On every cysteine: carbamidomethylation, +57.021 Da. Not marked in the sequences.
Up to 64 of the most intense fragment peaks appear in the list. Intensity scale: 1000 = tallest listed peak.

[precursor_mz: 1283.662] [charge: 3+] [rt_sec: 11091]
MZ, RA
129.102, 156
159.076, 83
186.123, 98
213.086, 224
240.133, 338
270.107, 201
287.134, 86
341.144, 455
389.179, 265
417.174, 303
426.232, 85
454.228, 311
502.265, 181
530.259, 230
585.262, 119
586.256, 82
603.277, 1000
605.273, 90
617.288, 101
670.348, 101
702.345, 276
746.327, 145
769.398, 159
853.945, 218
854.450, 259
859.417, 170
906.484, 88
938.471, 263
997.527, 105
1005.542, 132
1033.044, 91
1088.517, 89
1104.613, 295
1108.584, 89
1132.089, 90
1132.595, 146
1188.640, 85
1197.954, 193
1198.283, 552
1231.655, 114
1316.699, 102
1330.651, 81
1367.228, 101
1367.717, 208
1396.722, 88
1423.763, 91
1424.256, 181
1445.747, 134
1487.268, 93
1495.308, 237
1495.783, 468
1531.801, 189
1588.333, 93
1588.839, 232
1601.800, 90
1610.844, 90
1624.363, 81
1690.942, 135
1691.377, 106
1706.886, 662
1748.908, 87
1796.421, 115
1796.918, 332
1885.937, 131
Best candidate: ASVPDGFLSELTQQLAQATGKPPQYIAVHVVPDQLM
Estimated confidence: fairly high, 90%
Modifications: none; Chemical formula: C173H274N44O53S; Theoretical neutral mass: 3847.9819 Da; Matched intensity: 69%; Protein: Macrophage migration inhibitory factor (MIF, P14174); Protein's organism: Homo sapiens; Measured neutral mass: 3847.964 Da; Order not fixed by the main ion series: A1-S2, P4-F7, S9-E10, A16-K21, P22-I26, A27-V28, H29-V30, P32-M36
Fragment annotation: y5 at 603.277; y15 at 1706.886; y33^3+ iso1 at 1198.283; int PDQ at 341.144; b3-18 at 240.133; y33^2+ iso1 at 1796.918; int PDQL at 454.228; int PDGF at 417.174; y6 at 702.345; int PQY at 389.179; y8 at 938.471; y15^2+ iso1 at 854.450; y29^2+ iso1 at 1588.839; int PDGFL at 530.259; y15^2+ at 853.945; y12-17 at 1367.717; int PDG at 270.107; y33^3+ at 1197.954; y28^2+ at 1531.801; int PQYI at 502.265; y26^2+ iso1 at 1424.256; b8-18 at 769.398; y21^2+ iso1 at 1132.595; y5-18 at 585.262; y33^2+ at 1796.421; y24^2+ at 1316.699; int PDGFLS at 617.288; int PPQYIA at 670.348; y25^2+ at 1367.228; y29^2+ at 1588.333; y26^2+ at 1423.763; y21^2+ at 1132.089; y10 at 1108.584; y22^2+ at 1188.640; b2 at 159.076; y5-17 at 586.256

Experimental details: Organism(s): Homo sapiens. Dissociation method: HCD.